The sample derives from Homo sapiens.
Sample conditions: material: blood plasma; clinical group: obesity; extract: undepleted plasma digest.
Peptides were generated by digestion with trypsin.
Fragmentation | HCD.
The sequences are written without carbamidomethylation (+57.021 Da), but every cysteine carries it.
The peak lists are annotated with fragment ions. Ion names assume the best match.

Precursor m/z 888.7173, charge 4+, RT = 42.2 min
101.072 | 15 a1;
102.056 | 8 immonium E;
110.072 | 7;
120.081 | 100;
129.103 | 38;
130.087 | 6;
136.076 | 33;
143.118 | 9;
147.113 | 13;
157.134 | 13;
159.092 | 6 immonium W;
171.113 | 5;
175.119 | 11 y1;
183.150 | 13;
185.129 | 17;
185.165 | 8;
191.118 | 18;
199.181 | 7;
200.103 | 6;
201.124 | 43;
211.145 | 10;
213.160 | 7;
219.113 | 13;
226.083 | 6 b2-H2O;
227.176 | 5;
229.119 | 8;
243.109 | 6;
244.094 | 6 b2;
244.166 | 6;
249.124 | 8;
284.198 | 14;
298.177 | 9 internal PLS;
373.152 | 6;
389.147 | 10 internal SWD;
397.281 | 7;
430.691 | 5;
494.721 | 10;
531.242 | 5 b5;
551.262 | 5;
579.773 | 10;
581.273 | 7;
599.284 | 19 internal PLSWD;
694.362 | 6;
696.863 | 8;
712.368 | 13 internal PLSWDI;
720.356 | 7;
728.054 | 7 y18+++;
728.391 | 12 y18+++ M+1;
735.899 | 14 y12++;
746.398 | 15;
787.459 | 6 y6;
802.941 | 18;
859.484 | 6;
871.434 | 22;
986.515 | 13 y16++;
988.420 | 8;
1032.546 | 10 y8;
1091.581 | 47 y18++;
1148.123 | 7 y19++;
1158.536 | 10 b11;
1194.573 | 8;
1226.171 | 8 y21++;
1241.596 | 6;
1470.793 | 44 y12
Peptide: QDSLSSQNQLGVLPLSWDIPELVNMGQWKIR
Confidence: 0.90
PTMs: none; Formula: C158H251N43O48S; Calculated monoisotopic mass: 3550.8242 Da; Precursor mass error: +4.5 ppm; Bonds covered: 11 of 30; Species: Homo sapiens; Measured neutral mass: 3550.840 Da; Order not shown by the fragments: Q1-D2, S3-S5, S6-L10, P14-L15, S16-I19, P20-V23, N24-M25, G26-I30